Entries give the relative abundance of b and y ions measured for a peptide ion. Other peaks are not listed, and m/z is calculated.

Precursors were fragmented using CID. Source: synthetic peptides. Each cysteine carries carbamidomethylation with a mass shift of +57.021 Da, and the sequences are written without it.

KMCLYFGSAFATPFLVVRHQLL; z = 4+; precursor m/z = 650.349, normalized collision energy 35
245.186,11[y2]  255.829,1[y6+++]  260.143,9[b2]  267.132,4[b4++]  288.852,3[y7+++]  348.664,10[b5++]  373.245,10[y3]  383.240,5[y6++]  420.173,17[b3]  422.198,33[b6++]
441.603,12[y11+++]  450.709,18[b7++]  465.282,8[y12+++]  489.316,9[y8++]  494.225,42[b8++]  510.303,26[y4]  514.305,91[y13+++]  529.744,83[b9++]  533.257,67[b4]  537.984,76[y14+++]
562.851,24[y9++]  586.002,102[y16+++]  603.278,75[b10++]  611.377,144[y10++]  635.024,111[y17+++]  638.796,104[b11++]  661.901,194[y11++]  666.405,12[y5]  689.320,28[b12++]  689.379,28[y18+++]
696.321,118[b5]  697.419,320[y12++]  727.074,11[y19+++]  737.846,13[b13++]  765.473,28[y6]  770.954,999[y13++]  780.417,44[y20+++]  785.403,48[b20+++]  806.472,153[y14++]  823.097,100[b21+++]
824.097,66[y21+++]  843.389,77[b6]  849.988,75[y15++]  864.541,9[y7]  867.923,13[b15++]  878.499,114[y16++]  900.411,46[b7]  917.457,24[b16++]  952.033,15[y17++]  977.625,4[y8]
987.443,36[b8]  1033.565,3[y18++]  1058.480,43[b9]  1113.571,1[b19++]  1124.694,1[y9]  1177.600,1[b20++]  1205.548,1[b10]  1221.747,1[y10]  1235.642,1[y21++]

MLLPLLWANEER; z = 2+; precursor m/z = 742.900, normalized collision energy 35
245.132,123[b2]  304.162,39[y2]  358.216,166[b3]  433.204,25[y3]  455.269,20[b4]  459.227,17[y7++]  547.247,135[y4]  564.296,648[y9++]  568.353,70[b5]  618.284,231[y5]
620.838,450[y10++]  677.380,11[y11++]  681.437,302[b6]  804.363,397[y6]  867.516,151[b7]  917.448,127[y7]  938.553,130[b8]  1030.532,50[y8]  1052.596,16[b9]  1127.584,999[y9]
1181.639,37[b10]  1240.668,76[y10]  1310.681,42[b11]  1353.753,8[y11]

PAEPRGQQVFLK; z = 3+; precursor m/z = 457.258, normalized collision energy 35
147.113,30[y1]  169.097,105[b2]  260.197,29[y2]  276.150,9[b5++]  298.140,157[b3]  304.661,3[b6++]  368.690,6[b7++]  395.193,4[b4]  407.265,33[y3]  410.240,3[y7++]
432.720,70[b8++]  482.254,114[b9++]  488.290,5[y8++]  506.334,21[y4]  536.817,777[y9++]  551.294,4[b5]  555.788,95[b10++]  601.338,365[y10++]  608.315,3[b6]  612.330,45[b11++]
634.392,8[y5]  636.857,999[y11++]  736.374,7[b7]  762.451,1[y6]  819.472,7[y7]  864.432,10[b8]  963.501,18[b9]  975.573,1[y8]  1072.626,1[y9]  1110.569,11[b10]

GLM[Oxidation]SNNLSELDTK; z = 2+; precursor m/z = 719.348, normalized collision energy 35
248.160,155[y2]  318.148,59[b3]  363.187,261[y3]  403.219,4[y7++]  405.180,31[b4]  460.240,5[y8++]  476.271,281[y4]  519.223,46[b5]  605.314,177[y5]  633.266,83[b6]
634.295,999[y11++]  690.837,97[y12++]  692.346,753[y6]  746.350,156[b7]  805.430,193[y7]  833.382,53[b8]  919.473,205[y8]  962.425,166[b9]  1033.516,140[y9]  1075.509,190[b10]
1120.548,436[y10]  1190.536,274[b11]  1267.583,49[y11]  1291.583,52[b12]

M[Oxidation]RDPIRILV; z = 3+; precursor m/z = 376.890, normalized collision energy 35
118.086,33[y1]  152.576,1[b2++]  210.089,16[b3++]  231.170,12[y2]  258.615,6[b4++]  304.144,2[b2]  307.223,3[y5++]  315.157,33[b5++]  344.254,10[y3]  355.750,78[y6++]
393.208,33[b6++]  413.263,1[y7++]  419.171,20[b3]  449.750,138[b7++]  491.314,3[y8++]  500.355,112[y4]  506.292,999[b8++]  516.224,18[b4]  613.440,3[y5]  629.308,1[b5]
710.492,6[y6]

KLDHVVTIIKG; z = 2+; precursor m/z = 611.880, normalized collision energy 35
204.134,138[y2]  242.186,93[b2]  266.179,5[y5++]  297.174,4[b5++]  317.218,77[y3]  357.213,117[b3]  365.247,6[y7++]  397.232,37[b7++]  430.302,34[y4]  433.777,41[y8++]
453.774,169[b8++]  491.290,60[y9++]  494.272,62[b4]  510.316,179[b9++]  531.350,125[y5]  547.832,131[y10++]  574.364,257[b10++]  593.341,355[b5]  630.419,103[y6]  692.409,147[b6]
729.487,64[y7]  793.457,99[b7]  866.546,239[y8]  906.541,416[b8]  981.573,121[y9]  1019.625,999[b9]  1094.657,69[y10]

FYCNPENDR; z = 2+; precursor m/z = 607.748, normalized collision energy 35
175.119,16[y1]  267.119,5[y4++]  290.146,84[y2]  311.139,212[b2]  315.646,12[y5++]  372.667,9[y6++]  404.189,95[y3]  452.683,410[y7++]  471.170,380[b3]  533.231,50[y4]
534.214,167[y8++]  585.213,345[b4]  630.284,843[y5]  682.265,13[b5]  744.327,671[y6]  811.308,46[b6]  904.358,999[y7]  925.351,30[b7]  1040.378,41[b8]  1067.421,25[y8]